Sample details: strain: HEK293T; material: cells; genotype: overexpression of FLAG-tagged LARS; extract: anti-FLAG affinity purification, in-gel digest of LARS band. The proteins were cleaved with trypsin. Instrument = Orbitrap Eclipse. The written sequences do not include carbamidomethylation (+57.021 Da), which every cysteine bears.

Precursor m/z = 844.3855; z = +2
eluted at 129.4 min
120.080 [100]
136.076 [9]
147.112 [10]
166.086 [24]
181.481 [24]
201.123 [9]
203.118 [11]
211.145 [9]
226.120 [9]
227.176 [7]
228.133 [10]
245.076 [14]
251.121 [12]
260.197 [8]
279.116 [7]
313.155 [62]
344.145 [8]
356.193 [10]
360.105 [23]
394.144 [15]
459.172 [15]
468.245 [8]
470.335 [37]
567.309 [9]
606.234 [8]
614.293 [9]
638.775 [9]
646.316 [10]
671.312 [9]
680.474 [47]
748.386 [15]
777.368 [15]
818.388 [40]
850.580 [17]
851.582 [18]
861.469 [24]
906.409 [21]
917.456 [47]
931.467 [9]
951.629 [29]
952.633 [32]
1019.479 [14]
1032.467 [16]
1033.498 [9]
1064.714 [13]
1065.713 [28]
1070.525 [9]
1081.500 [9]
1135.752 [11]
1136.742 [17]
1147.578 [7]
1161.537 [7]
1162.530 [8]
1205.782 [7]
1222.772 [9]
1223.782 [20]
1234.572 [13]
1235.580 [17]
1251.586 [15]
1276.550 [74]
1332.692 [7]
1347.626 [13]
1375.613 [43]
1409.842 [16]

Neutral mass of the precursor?
1686.756 Da, the result of (m/z minus 1.00728) times 2.

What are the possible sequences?
LHDTFGFVDEDVFF, confident, 99%

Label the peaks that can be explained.
F immonium: 120.08
y1: 166.09
y2: 313.16
internal VDE: 344.15
internal DED: 360.11
internal VDED: 459.17
b5: 614.29
b11^2: 638.78
b6: 671.31
b7: 818.39
b8: 917.46
b9: 1032.47
b10: 1161.54
b11: 1276.55
a12: 1347.63
b12: 1375.61

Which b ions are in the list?
b5, b6, b7, b8, b9, b10, b11 and b12.

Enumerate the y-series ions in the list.
y1 and y2.